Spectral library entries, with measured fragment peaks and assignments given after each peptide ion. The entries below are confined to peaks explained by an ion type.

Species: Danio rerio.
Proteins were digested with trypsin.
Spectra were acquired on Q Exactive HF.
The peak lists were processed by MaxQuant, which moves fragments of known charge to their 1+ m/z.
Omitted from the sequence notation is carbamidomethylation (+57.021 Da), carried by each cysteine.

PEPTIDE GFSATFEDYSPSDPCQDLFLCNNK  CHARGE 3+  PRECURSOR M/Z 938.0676
{205.098, 5} <b2>,
{258.091, 19} <internal PC>,
{261.157, 10} <y2>,
{274.119, 10} <b3-H2O>,
{282.110, 8} <internal PSD-H2O>,
{300.120, 17} <internal PSD>,
{358.172, 5} <y3-NH3>,
{375.200, 19} <y3>,
{386.151, 9} <internal PCQ>,
{387.151, 9} <internal SPSD>,
{464.214, 8} <b5>,
{493.195, 5} <internal TFED>,
{501.178, 26} <internal DPCQ>,
{535.230, 51} <y4>,
{593.274, 7} <b6-H2O>,
{614.261, 8} <internal PCQDL>,
{648.313, 58} <y5>,
{696.316, 6} <y11-NH3++>,
{795.383, 60} <y6>,
{854.373, 37} <y14++>,
{908.468, 34} <y7>,
{1023.495, 52} <y8>,
{1087.430, 6} <b10-H2O>,
{1105.452, 8} <b10>,
{1134.536, 6} <y9-NH3>,
{1151.547, 17} <y9>,
{1408.640, 100} <y11>
Probability: 99%